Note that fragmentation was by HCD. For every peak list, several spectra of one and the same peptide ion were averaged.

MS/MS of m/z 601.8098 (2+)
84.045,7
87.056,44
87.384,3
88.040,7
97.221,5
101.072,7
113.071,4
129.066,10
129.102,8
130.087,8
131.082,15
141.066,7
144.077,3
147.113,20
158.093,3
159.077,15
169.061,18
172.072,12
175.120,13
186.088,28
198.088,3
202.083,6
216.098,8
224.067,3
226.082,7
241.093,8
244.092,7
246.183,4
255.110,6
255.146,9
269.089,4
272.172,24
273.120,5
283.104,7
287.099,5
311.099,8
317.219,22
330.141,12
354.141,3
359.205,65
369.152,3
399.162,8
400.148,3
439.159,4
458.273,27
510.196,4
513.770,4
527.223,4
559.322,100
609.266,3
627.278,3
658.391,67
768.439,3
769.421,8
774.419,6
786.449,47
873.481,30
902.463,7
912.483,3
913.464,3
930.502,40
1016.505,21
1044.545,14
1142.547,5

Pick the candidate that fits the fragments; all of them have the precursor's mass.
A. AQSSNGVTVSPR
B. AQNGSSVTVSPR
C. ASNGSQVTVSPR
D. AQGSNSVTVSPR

The answer is ASNGSQVTVSPR, option C. Ion types: b and y; matched: 6 for A, 6 for B, 13 for C and 6 for D.

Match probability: 99%
What each peak is: Imm-Q-NH3 84.045, Imm-N 87.056, Imm-Q 101.072, a2 131.082, b2-H2O 141.066, int(NG-CO) 144.077, y1-NH3 158.093, b2 159.077, int(NG) 172.072, y1 175.120, int(SQ-H2O) 198.088, int(SN) 202.083, int(SQ) 216.098, b3-H2O 255.110, y2-NH3 255.146, y2 272.172, b3 273.120, b4 330.141, y3 359.205, b5-H2O 399.162, b5-NH3 400.148, y4 458.273, y10-H2O++ 513.770, b6-H2O 527.223, y5 559.322, b7-NH3 627.278, y6 658.391, y7-H2O 768.439, y7-NH3 769.421, y7 786.449, y8 873.481, y9 930.502, y10 1044.545